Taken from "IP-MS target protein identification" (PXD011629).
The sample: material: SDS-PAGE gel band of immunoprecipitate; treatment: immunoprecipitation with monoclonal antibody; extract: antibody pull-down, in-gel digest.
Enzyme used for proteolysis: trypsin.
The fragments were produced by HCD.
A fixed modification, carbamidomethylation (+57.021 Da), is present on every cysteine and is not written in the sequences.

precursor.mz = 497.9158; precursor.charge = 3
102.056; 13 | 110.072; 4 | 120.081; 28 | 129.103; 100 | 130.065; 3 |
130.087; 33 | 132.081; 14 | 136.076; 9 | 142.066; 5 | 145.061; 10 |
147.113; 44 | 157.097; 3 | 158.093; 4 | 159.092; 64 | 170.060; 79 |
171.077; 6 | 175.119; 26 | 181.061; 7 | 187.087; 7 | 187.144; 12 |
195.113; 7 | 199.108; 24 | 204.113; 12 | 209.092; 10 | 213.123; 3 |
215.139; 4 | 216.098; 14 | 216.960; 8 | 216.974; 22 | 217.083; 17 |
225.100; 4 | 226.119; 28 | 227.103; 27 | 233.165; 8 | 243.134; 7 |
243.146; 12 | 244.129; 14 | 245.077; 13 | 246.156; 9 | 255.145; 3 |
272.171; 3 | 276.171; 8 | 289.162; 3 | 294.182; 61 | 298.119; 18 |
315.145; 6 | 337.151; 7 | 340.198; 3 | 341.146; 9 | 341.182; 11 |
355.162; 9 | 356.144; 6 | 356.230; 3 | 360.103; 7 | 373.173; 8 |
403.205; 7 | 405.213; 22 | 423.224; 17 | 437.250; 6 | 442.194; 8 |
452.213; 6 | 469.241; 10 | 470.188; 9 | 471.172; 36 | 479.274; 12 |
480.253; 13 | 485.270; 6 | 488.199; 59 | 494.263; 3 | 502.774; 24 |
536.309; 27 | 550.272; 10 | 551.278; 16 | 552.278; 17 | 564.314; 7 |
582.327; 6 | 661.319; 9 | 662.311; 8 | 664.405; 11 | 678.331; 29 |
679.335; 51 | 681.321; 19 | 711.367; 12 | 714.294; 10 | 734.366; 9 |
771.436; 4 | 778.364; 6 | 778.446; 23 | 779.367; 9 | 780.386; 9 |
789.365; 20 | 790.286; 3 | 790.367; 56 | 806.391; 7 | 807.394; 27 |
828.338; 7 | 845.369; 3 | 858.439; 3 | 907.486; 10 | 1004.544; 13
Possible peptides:
1. KDEDPENKIEFK - confident
Theoretical neutral mass: 1490.7253 Da
Mass error: +0.2 ppm
Share of listed intensity explained: 47%
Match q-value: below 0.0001
Precursor neutral mass: 1490.726 Da
Order not fixed by the main ion series: K1-D2
Fragment ions: [(147.113, "y1"), (294.182, "y2"), (423.224, "y3"), (536.309, "y4"), (664.405, "y5"), (778.446, "y6"), (907.486, "y7"), (1004.544, "y8"), (502.774, "y8²⁺"), (244.129, "b2"), (373.173, "b3"), (187.087, "b3²⁺"), (488.199, "b4"), (714.294, "b6"), (828.338, "b7"), (129.103, "y1-H2O"), (130.087, "y1-NH3"), (276.171, "y2-H2O"), (405.213, "y3-H2O"), (494.263, "y8-NH3²⁺"), (551.278, "y9-H2O²⁺"), (226.119, "b2-H2O"), (227.103, "b2-NH3"), (355.162, "b3-H2O"), (356.144, "b3-NH3"), (470.188, "b4-H2O"), (471.172, "b4-NH3"), (341.146, "int PEN"), (356.230, "int NKI"), (360.103, "int DED"), (469.241, "int PENK"), (485.270, "int ENKI"), (582.327, "int PENKI"), (711.367, "int PENKIE"), (102.056, "immonium E"), (120.081, "immonium F")]
Likely co-fragmented peptide: WQQFNNR, charge 2, m/z 496.74; its peaks: y1 175.119, y2 289.162, b2 315.145, y3 403.205, y4 550.272, y5 678.331, y6 806.391